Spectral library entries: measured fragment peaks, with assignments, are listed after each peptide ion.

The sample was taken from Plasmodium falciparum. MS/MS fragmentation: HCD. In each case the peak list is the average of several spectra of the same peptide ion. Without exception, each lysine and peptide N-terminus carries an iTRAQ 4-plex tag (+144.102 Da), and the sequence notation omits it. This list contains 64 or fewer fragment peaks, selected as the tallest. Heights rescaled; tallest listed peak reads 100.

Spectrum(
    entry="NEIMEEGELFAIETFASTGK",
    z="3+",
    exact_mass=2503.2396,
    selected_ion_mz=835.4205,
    data={1076.464: (100, "b8"), 291.214: (72, "y1"), 536.314: (64, "y4"), 348.235: (62, "y2"), 607.351: (57, "y5"), 501.277: (55, "b3"), 449.282: (40, "y3"), 761.359: (38, "b5"), 1189.547: (37, "b9"), 632.317: (36, "b4"), 890.401: (36, "b6"), 388.194: (30, "b2"), 754.419: (28, "y6"), 947.421: (26, "b7"), 855.465: (25, "y7"), 136.075: 24, 127.086: 22, 183.148: 21, 145.107: (20, "cleaved tag"), 984.508: (19, "y8"), 211.143: 17, 187.070: (17, "internal EG"), 243.133: (14, "internal EI"), 110.071: 14, 213.086: (12, "internal ET-H2O"), 157.133: (12, "internal AI-CO"), 129.102: 12, 175.118: 12, 545.304: 11, 228.181: 11, 1048.465: (10, "a8"), 488.761: 10, 326.169: 10, 157.096: 9, 159.091: 9, 219.112: (9, "internal FA"), 500.293: 9, 185.128: (9, "internal AI"), 404.297: 9, 221.127: (9, "internal TF-CO"), 966.495: (9, "y8-H2O"), 261.158: (9, "internal LF"), 538.735: 8, 595.279: 8, 233.164: (8, "internal LF-CO"), 298.137: 8, 249.122: (8, "internal TF"), 1097.592: (7, "y9"), 424.240: 7, 215.138: (7, "internal EI-CO"), 259.151: (7, "b1"), 316.112: (7, "internal EEG"), 212.102: 6, 360.154: 6, 518.303: (6, "y4-H2O"), 1336.611: (6, "b10"), 201.122: 6, 298.102: (6, "internal EEG-H2O"), 378.245: 6, 474.214: 6, 589.339: (6, "y5-H2O"), 191.117: (6, "internal FA-CO"), 405.256: 6, 231.096: (6, "internal ET")}
)
Estimated probability: 0.99

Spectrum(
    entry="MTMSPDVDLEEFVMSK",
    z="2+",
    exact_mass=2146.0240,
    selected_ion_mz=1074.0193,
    data={291.215: (100, "y1"), 136.076: 60, 145.109: (50, "cleaved tag"), 595.271: (39, "b4"), 138.055: 34, 378.248: (32, "y2"), 577.261: (31, "b4-H2O"), 377.200: (30, "b2"), 110.071: 30, 509.288: (30, "y3"), 183.149: 28, 211.144: 27, 404.299: 25, 229.155: 25, 212.103: 24, 215.140: 24, 373.221: 22, 339.167: 21, 571.321: 21, 147.044: 21, 175.120: 20, 244.094: 20, 567.278: (19, "a4"), 684.406: 19, 129.102: 17, 590.311: 12, 755.424: (12, "y5"), 807.352: (12, "b6"), 747.363: 11, 312.156: (11, "internal PDV"), 884.469: (11, "y6"), 508.243: (11, "b3"), 143.118: 10, 634.279: 10, 458.238: 10, 199.107: 10, 201.124: 10, 641.272: 10, 229.118: 10, 427.184: (9, "internal PDVD"), 213.087: 9, 1241.620: (9, "y9"), 226.119: 9, 197.129: 9, 608.359: (9, "y4"), 159.092: 9, 102.055: (9, "immonium E"), 741.425: 9, 101.071: 8, 1164.517: 8, 426.828: 8, 240.135: 8, 480.244: (8, "a3"), 388.268: 8, 147.113: 8, 276.150: (8, "b1"), 476.215: 8, 243.134: 8, 344.182: 8, 226.083: 8, 725.436: 8, 168.065: 7, 230.077: 7, 258.145: 7}
)
Estimated probability: 0.99

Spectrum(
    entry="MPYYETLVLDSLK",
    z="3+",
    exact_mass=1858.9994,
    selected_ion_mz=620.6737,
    data={291.216: (100, "y1"), 491.332: (78, "y3"), 606.360: (66, "y4"), 719.445: (46, "y5"), 404.300: (42, "y2"), 911.412: (36, "b6-H2O"), 536.267: (36, "b3"), 136.076: (27, "immonium Y"), 828.375: (26, "b5"), 699.332: (23, "b4"), 929.422: (20, "b6"), 145.109: (18, "cleaved tag"), 818.508: (16, "y6"), 645.312: 15, 729.392: 15, 631.355: 13, 143.082: 13, 276.151: (11, "b1"), 351.203: 11, 671.336: (11, "a4"), 487.265: 11, 758.396: 10, 681.409: 10, 185.165: (10, "internal LV-CO"), 588.350: (9, "y4-H2O"), 600.350: 9, 256.166: 9, 213.087: 8, 261.124: (7, "internal PY"), 508.272: (7, "a3"), 215.139: (7, "internal TL"), 240.098: 7, 195.077: 7, 213.161: (7, "internal LV"), 173.092: 7, 892.456: 7, 183.150: 6, 456.211: 6, 871.482: 6, 636.268: 6, 243.134: 6, 110.072: 6, 246.194: 6, 1024.495: (6, "b7-H2O"), 233.129: (6, "internal PY-CO"), 705.446: 6, 553.231: (6, "internal PYYE"), 211.145: 6, 229.119: (5, "internal LD"), 424.188: (5, "internal PYY"), 376.151: 5, 230.113: 5, 885.396: 5, 228.183: 5, 197.129: (5, "internal TL-H2O"), 701.437: (5, "y5-H2O"), 348.237: 5, 258.109: 5, 167.082: 4, 1042.507: (4, "b7"), 473.322: (4, "y3-H2O"), 301.200: 4, 378.248: 4, 163.087: 3}
)
Estimated probability: 0.99

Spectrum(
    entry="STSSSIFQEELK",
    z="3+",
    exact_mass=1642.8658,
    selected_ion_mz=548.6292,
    data={291.217: (100, "y1"), 136.077: 51, 576.279: (40, "b5-H2O"), 404.302: (38, "y2"), 362.254: 28, 594.290: (23, "b5"), 689.364: (22, "b6-H2O"), 662.389: (17, "y4"), 145.109: (17, "cleaved tag"), 110.072: 16, 795.370: 14, 533.345: (14, "y3"), 558.268: 14, 477.283: 13, 640.347: 12, 515.335: (12, "y3-H2O"), 129.103: 11, 102.055: (11, "immonium E"), 454.283: 11, 707.375: (10, "b6"), 773.423: (10, "y5-NH3"), 560.284: 9, 276.136: (9, "internal FQ"), 165.103: 9, 133.044: 8, 489.246: (7, "b4-H2O"), 388.271: 7, 644.380: (7, "y4-H2O"), 101.072: (7, "immonium Q"), 507.257: (7, "b4"), 386.722: (7, "y5-H2O^2"), 378.250: 7, 241.084: 7, 147.114: 6, 213.089: 6, 262.141: 6, 249.162: 6, 228.184: 6, 894.439: 6, 175.120: 5, 201.125: (5, "internal SI"), 246.158: 5, 345.228: 5, 226.120: 5, 348.238: 5, 159.093: 5, 623.320: 5, 301.202: 5, 130.087: 5, 738.347: 4, 790.449: (4, "y5"), 438.287: 4, 258.110: (4, "internal QE"), 246.129: 4, 614.317: 4, 445.257: 4, 127.087: 4, 215.141: 4, 673.371: 4, 508.293: 4, 246.195: 4, 270.110: 4, 854.446: (3, "b7"), 232.142: (3, "b1")}
)
Estimated probability: 0.99